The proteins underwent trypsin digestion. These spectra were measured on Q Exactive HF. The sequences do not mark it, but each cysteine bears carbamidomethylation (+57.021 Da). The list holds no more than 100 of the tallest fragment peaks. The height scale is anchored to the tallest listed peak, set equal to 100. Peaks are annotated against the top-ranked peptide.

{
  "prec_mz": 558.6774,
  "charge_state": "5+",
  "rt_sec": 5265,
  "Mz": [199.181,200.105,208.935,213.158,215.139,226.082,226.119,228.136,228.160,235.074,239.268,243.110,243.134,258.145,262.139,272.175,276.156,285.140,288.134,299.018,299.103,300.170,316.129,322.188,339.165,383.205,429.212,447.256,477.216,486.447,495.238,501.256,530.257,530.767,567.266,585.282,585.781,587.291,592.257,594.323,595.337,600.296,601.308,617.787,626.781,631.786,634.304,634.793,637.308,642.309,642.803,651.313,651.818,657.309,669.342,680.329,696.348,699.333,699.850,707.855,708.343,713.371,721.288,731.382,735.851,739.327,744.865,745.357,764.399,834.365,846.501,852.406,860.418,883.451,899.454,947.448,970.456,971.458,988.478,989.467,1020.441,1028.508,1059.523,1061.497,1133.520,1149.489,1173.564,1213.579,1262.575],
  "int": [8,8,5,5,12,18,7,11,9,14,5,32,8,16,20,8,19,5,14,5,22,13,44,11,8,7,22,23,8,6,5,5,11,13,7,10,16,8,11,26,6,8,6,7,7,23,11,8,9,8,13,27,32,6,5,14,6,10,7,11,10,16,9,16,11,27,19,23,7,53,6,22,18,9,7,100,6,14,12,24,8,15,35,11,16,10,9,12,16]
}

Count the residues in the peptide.
Peptide length = 24 residues.

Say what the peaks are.
y2 at 262.139, y4 at 447.256, y5 at 594.323, y6 at 731.382, y7 at 860.418, y8 at 988.478, y9 at 1059.523, y9++ at 530.257, y11++ at 651.313, y12++ at 707.855, y13++ at 764.399, b2 at 235.074, b5 at 477.216, b7 at 721.288, b8 at 834.365, b9 at 947.448, b10 at 1133.520, b10++ at 567.266, b11 at 1262.575, b11++ at 631.786, b13++ at 744.865, y6-H2O at 713.371, y8-H2O at 970.456, y8-NH3 at 971.458, y10-H2O++ at 585.282, y10-NH3++ at 585.781, y11-H2O++ at 642.309, y11-NH3++ at 642.803, y12-NH3++ at 699.333, b9-CH4SO at 883.451, QA internal at 200.105, EL-CO internal at 215.139, LN internal at 228.136, NQ internal at 243.110, EL internal at 243.134, KE internal at 258.145, IW-CO internal at 272.175, WE-CO internal at 288.134, IW internal at 300.170, WE internal at 316.129, IWE internal at 429.212, y11++ isotope at 651.818

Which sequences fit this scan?
SM[Oxidation]GGKEDLIWELLNQAQEHFGKDK
How sure: secure, 99%

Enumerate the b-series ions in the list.
b2, b5, b7, b8, b9, b10, b11 and b13.

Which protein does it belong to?
Serotransferrin (TF, P02787), residues 274 to 297.

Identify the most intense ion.
The peak at m/z 947.448 is the ion b9, which here means the first 9 residues (SMGGKEDLI), charge 1+.